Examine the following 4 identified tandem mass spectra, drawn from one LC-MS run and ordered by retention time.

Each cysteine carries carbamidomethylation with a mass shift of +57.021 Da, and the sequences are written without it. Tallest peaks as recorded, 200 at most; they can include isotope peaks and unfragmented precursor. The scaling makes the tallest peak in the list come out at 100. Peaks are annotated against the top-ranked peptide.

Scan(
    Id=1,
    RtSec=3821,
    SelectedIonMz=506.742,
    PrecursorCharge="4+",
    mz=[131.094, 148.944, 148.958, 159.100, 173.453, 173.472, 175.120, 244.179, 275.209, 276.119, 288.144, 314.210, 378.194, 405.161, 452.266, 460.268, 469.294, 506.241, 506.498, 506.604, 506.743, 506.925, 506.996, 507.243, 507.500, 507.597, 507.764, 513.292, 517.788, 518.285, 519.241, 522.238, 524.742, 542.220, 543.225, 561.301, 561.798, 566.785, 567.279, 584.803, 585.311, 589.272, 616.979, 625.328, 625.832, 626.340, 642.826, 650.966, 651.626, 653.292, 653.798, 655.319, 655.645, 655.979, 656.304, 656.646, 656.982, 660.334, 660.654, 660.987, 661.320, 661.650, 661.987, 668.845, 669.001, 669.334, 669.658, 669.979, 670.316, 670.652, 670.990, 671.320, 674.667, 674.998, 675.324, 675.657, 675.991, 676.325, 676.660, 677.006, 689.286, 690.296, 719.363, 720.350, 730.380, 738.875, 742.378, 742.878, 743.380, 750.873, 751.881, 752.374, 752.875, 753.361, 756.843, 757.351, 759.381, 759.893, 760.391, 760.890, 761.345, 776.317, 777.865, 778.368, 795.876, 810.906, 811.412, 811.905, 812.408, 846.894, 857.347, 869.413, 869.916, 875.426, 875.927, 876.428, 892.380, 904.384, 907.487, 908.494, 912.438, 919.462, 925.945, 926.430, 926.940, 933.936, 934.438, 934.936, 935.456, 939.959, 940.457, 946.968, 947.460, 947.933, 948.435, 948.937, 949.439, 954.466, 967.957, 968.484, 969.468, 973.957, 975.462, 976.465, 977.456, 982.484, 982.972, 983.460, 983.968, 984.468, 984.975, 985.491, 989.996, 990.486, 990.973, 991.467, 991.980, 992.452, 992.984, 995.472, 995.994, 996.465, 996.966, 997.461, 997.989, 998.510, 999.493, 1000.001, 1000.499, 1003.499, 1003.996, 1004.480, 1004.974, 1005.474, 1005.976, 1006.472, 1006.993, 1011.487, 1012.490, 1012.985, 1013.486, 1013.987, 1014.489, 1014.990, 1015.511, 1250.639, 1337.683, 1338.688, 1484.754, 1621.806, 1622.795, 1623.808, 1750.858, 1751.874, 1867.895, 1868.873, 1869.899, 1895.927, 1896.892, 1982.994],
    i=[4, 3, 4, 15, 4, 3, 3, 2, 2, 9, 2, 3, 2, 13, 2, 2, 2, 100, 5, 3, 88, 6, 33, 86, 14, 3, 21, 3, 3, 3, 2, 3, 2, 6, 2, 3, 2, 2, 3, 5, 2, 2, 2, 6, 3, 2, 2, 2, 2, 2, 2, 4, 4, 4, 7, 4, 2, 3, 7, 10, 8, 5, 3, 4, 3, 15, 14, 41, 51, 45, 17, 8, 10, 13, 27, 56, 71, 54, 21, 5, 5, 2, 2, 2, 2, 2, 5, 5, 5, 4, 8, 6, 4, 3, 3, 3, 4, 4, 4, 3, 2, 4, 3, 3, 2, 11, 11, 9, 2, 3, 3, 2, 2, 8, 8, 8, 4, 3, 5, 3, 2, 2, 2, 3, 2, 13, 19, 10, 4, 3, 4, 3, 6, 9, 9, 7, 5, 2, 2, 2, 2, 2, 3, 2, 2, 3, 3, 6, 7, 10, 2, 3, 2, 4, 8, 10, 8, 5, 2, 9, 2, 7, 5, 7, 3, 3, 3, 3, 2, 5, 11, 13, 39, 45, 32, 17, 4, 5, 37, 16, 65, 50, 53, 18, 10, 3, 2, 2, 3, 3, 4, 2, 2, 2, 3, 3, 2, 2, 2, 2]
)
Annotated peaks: 175.12 is y1 +R, 159.10 is z1 +R, 288.14 is z2 +E, 513.29 is z4 +KP, 452.27 is z8 2+, 517.79 is z9 2+ +M, 561.30 is z10 2+ +S, 625.33 is z11 2+ +Q, 742.38 is z13 2+ +FS, 810.91 is z14 2+ +H, 875.43 is z15 2+ +E, 939.96 is z16 2+ +E, 276.12 is c2 +EE, 405.16 is c3 +E, 542.22 is c4 +H, 689.29 is c5 +F, 776.32 is c6 +S, 904.38 is c7 +Q, 756.84 is c13 2+, 869.41 is c15 2+ +KP, 933.94 is c16 2+ +E, 1337.68 is z12+H, 1484.75 is z13+H, 1621.81 is z14+H, 1750.86 is z15+H, 506.74 is precursor 4+, 675.32 is precursor 3+, 507.00 is precursor 4+ iso1, 518.29 is z9 2+ iso1, 543.23 is c4 iso1, 561.80 is z10 2+ iso1, 625.83 is z11 2+ iso1, 675.66 is precursor 3+ iso1, 675.99 is precursor 3+ iso2, 676.33 is precursor 3+ iso3, 742.88 is z13 2+ iso1, 743.38 is z13 2+ iso2, 757.35 is c13 2+ iso1, 811.41 is z14 2+ iso1, 869.92 is c15 2+ iso1, 875.93 is z15 2+ iso1, 876.43 is z15 2+ iso2, 934.44 is c16 2+ iso1, 934.94 is c16 2+ iso2, 940.46 is z16 2+ iso1, 1338.69 is z12+H iso1, 1751.87 is z15+H iso1
Top hit: EEEHFSQSMVPPPKPER 0.99
PTMs: none
Formula: C88H134N24O29S
Monoisotopic mass: 2022.9469 Da
Bonds covered: 12 of 16

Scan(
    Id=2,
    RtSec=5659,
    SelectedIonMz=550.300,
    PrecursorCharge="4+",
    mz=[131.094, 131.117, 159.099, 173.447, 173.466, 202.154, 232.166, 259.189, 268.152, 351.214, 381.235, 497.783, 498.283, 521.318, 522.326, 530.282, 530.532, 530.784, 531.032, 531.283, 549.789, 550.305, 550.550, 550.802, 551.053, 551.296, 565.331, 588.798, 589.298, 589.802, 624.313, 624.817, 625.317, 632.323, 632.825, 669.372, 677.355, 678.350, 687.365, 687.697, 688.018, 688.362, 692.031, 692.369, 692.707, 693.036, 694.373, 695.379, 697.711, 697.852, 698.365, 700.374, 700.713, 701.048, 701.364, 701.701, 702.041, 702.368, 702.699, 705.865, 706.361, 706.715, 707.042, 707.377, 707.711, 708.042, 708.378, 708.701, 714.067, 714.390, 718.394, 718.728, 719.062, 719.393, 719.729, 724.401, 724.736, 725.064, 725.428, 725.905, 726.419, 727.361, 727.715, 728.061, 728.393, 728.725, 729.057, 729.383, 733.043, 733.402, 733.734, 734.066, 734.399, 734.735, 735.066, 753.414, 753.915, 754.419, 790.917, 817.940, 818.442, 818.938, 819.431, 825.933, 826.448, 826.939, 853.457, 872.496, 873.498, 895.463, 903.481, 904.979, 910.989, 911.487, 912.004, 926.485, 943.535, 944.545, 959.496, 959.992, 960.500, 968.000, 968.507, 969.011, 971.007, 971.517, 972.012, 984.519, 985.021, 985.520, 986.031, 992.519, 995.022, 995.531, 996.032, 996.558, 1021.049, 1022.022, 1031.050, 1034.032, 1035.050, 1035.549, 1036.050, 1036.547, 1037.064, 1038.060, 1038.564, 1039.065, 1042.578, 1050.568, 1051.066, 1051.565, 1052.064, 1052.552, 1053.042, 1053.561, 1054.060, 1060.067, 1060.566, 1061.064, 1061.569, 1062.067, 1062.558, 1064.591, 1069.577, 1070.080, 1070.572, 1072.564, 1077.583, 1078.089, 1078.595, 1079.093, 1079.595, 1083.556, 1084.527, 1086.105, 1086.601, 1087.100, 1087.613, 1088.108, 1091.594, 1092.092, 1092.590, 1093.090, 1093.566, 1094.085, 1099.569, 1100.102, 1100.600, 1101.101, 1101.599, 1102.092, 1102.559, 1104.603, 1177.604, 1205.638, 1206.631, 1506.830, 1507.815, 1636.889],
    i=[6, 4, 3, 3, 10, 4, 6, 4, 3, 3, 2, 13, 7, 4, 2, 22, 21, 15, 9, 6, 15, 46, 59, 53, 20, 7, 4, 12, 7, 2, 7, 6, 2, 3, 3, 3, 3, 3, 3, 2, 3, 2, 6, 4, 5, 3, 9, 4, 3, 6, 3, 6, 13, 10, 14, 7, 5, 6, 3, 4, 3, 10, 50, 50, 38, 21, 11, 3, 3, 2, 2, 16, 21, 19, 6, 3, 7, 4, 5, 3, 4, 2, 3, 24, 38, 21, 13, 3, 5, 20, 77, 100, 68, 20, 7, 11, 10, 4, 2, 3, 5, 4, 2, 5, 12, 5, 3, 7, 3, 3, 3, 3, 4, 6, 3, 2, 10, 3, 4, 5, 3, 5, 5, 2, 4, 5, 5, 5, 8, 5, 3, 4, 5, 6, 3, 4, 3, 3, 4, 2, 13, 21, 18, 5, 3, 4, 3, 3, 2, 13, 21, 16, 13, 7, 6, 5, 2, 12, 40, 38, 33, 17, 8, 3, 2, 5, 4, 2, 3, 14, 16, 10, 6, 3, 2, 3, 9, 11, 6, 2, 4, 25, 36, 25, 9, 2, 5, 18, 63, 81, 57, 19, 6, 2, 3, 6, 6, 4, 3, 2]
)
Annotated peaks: 131.09 is z1 +K, 259.19 is z2 +K, 497.78 is z9 2+, 669.37 is z12 2+ +ELT, 753.41 is z14 2+ +AP, 817.94 is z15 2+ +E, 853.46 is z16 2+ +A, 984.52 is z18 2+ +YV, 131.12 is c1 +L, 232.17 is c2 +T, 565.33 is c5 +YVA, 694.37 is c6 +E, 1104.60 is c10, 1205.64 is c11 +T, 971.01 is c18 2+, 1035.05 is c19 2+ +K, 1506.83 is z14+H, 550.31 is precursor 4+, 733.40 is precursor 3+, 498.28 is z9 2+ iso1, 550.55 is precursor 4+ iso1, 550.80 is precursor 4+ iso2, 551.05 is precursor 4+ iso3, 695.38 is c6 iso1, 753.92 is z14 2+ iso1, 754.42 is z14 2+ iso2, 818.44 is z15 2+ iso1, 818.94 is z15 2+ iso2, 971.52 is c18 2+ iso1, 972.01 is c18 2+ iso2, 985.02 is z18 2+ iso1, 985.52 is z18 2+ iso2, 1035.55 is c19 2+ iso1, 1036.05 is c19 2+ iso2, 1036.55 is c19 2+ iso3, 1206.63 is c11 iso1
Top hit: LTYVAEAPELTQGLSNVHKK 0.99
PTMs: none
Formula: C98H160N26O31
Monoisotopic mass: 2197.1743 Da
Bonds covered: 10 of 19

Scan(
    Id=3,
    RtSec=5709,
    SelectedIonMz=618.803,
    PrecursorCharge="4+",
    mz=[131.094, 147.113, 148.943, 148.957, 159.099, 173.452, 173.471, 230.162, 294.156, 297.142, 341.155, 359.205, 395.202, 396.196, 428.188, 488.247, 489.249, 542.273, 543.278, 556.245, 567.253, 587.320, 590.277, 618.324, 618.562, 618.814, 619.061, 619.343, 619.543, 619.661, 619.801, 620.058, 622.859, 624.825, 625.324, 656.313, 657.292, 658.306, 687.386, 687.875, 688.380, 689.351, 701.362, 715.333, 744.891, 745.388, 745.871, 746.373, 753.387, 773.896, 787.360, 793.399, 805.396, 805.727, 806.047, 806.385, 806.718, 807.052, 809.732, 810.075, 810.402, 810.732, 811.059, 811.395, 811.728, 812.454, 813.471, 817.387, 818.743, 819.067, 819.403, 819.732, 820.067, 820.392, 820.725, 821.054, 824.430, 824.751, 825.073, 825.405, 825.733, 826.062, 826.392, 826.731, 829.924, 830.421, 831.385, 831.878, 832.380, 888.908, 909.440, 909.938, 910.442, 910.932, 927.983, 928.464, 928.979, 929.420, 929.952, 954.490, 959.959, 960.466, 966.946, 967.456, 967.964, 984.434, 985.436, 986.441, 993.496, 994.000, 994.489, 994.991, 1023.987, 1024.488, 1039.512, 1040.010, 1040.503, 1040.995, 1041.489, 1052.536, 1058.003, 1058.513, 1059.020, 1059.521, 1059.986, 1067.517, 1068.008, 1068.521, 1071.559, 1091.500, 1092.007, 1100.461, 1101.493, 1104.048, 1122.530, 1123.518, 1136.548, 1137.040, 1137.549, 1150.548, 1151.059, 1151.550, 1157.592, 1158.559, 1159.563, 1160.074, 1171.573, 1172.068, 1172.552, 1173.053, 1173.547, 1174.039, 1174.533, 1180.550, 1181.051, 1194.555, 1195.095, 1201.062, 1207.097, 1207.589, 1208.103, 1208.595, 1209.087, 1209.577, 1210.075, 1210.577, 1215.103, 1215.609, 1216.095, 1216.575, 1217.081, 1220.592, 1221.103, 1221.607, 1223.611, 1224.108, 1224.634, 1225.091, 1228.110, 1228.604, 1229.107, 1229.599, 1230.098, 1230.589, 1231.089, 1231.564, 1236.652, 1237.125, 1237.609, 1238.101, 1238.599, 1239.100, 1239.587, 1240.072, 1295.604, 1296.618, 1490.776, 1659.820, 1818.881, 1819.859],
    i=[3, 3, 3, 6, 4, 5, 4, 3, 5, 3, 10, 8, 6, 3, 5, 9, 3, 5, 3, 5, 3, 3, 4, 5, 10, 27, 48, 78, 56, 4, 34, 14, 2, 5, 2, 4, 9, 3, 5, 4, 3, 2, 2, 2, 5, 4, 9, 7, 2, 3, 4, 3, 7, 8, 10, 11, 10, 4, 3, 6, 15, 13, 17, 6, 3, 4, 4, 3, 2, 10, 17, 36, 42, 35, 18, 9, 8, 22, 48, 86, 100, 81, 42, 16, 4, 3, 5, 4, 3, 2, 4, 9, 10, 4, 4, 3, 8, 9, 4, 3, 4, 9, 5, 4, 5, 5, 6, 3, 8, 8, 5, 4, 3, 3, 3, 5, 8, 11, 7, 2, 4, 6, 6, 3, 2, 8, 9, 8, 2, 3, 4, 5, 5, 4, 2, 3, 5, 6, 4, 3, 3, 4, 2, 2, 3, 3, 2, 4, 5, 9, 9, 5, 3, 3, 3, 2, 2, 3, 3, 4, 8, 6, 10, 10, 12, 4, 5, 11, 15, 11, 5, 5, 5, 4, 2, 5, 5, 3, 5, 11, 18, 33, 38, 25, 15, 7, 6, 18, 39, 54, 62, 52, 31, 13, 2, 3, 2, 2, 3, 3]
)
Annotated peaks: 147.11 is y1 +K, 131.09 is z1 +K, 230.16 is z2 +V, 359.21 is z3 +E, 488.25 is z4 +E, 587.32 is z5 +V, 294.16 is z5 2+, 622.86 is z10 2+, 687.39 is z11 2+ +E, 744.89 is z12 2+ +D, 1039.51 is z18 2+, 567.25 is c5, 985.44 is c9, 1100.46 is c10 +D, 831.39 is c14 2+, 993.50 is c17 2+ +KPV, 1058.00 is c18 2+ +E, 1122.53 is c19 2+ +E, 1172.07 is c20 2+ +V, 813.47 is z7+H, 984.43 is c9-H, 489.25 is z4 iso1, 745.39 is z12 2+ iso1, 986.44 is c9 iso1, 994.00 is c17 2+ iso1, 1040.01 is z18 2+ iso1, 1040.50 is z18 2+ iso2, 1058.51 is c18 2+ iso1, 1059.02 is c18 2+ iso2, 1059.52 is c18 2+ iso3
Top hit: SYQNGDVFGDEYRIKPVEEVK 0.90
PTMs: none
Formula: C110H166N28O37
Monoisotopic mass: 2471.1969 Da
Bonds covered: 11 of 20

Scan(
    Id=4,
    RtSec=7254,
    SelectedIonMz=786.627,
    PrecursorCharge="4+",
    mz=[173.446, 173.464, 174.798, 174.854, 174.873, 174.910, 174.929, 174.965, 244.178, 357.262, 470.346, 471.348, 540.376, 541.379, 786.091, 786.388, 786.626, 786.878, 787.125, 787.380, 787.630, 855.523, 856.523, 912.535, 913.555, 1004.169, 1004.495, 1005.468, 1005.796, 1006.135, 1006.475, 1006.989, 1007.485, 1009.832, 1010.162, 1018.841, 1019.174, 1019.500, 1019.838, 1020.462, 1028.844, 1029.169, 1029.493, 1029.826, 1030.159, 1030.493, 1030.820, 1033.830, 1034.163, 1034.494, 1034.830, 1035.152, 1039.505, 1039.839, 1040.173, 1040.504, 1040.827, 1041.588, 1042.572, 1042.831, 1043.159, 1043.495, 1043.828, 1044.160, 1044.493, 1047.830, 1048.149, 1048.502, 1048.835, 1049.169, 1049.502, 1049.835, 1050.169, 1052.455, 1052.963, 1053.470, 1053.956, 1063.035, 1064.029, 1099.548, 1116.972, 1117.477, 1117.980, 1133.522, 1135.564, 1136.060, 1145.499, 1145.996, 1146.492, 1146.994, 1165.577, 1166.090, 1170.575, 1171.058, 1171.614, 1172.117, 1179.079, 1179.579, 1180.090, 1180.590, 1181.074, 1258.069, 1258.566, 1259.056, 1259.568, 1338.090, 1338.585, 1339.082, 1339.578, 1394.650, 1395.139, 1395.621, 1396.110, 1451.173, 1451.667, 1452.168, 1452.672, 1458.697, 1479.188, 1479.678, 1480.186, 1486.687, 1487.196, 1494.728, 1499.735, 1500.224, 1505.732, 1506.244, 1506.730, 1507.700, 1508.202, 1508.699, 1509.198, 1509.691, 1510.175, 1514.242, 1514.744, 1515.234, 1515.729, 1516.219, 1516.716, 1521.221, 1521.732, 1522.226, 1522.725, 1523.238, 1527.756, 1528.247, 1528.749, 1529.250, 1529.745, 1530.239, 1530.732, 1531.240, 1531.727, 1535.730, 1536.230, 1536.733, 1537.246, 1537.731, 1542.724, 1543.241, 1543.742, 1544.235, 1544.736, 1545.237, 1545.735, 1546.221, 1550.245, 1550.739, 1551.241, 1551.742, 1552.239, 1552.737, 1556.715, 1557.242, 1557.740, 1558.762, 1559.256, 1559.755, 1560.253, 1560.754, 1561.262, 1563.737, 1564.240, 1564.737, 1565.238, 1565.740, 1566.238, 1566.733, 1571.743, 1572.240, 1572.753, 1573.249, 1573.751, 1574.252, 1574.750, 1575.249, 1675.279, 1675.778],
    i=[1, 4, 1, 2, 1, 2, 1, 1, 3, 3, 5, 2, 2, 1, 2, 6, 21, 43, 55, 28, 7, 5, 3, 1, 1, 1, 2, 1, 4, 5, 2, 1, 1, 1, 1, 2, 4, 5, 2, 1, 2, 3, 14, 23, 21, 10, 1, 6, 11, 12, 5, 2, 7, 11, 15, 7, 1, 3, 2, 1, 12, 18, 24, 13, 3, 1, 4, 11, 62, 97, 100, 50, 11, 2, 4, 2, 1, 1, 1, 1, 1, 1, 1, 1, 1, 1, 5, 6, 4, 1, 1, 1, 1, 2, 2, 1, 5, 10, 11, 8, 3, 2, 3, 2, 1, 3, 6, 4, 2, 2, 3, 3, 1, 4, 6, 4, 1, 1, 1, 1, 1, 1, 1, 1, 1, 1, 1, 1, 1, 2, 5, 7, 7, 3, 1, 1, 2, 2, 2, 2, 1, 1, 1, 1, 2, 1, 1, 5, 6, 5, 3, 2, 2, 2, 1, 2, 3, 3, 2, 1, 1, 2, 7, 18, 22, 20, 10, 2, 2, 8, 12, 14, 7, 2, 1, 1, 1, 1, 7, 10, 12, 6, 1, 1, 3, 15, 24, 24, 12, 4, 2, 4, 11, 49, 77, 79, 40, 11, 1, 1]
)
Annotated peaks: 244.18 is z2 +IK, 357.26 is z3 +I, 470.35 is z4 +I, 855.52 is z7 +KPC, 912.54 is z8 +G, 1063.04 is z18 2+, 1020.46 is c9, 1133.52 is c10 +L, 1052.46 is c18 2+, 1116.97 is c19 2+ +E, 1145.50 is c20 2+ +G, 1258.07 is c22 2+ +KP, 1338.09 is c23 2+ +C, 1394.65 is c24 2+ +I, 1451.17 is c25 2+ +I, 1507.70 is c26 2+ +I, 1005.47 is c26 3+, 913.56 is z8+H, 786.63 is precursor 4+, 1048.50 is precursor 3+, 1572.24 is precursor 2+, 471.35 is z4 iso1, 786.88 is precursor 4+ iso1, 787.13 is precursor 4+ iso2, 787.38 is precursor 4+ iso3, 856.52 is z7 iso1, 1005.80 is c26 3+ iso1, 1006.14 is c26 3+ iso2, 1006.48 is c26 3+ iso3, 1052.96 is c18 2+ iso1, 1053.47 is c18 2+ iso2, 1117.48 is c19 2+ iso1, 1117.98 is c19 2+ iso2, 1146.00 is c20 2+ iso1, 1146.49 is c20 2+ iso2, 1146.99 is c20 2+ iso3, 1258.57 is c22 2+ iso1, 1338.59 is c23 2+ iso1, 1339.08 is c23 2+ iso2, 1339.58 is c23 2+ iso3, 1451.67 is c25 2+ iso1, 1452.17 is c25 2+ iso2, 1452.67 is c25 2+ iso3, 1508.20 is c26 2+ iso1, 1508.70 is c26 2+ iso2, 1509.20 is c26 2+ iso3, 1572.75 is precursor 2+ iso1
Top hit: LDWLGNCSGLNDDSYGYREGKPCIIIK 0.90
PTMs: only the fixed ones
Formula: C137H211N37O44S2
Monoisotopic mass: 3142.4852 Da
Bonds covered: 10 of 26

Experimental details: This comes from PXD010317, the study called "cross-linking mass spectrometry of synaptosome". The sample was taken from Mus musculus. Sample conditions: run type: fraction series; strain: C57BL/6; material: hippocampus; extract: synaptosome fraction; treatment: DSSO cross-linking; fraction: SCX fraction 17. Digestion protease: trypsin. How were the spectra acquired? On LTQ Orbitrap Elite, using ETD.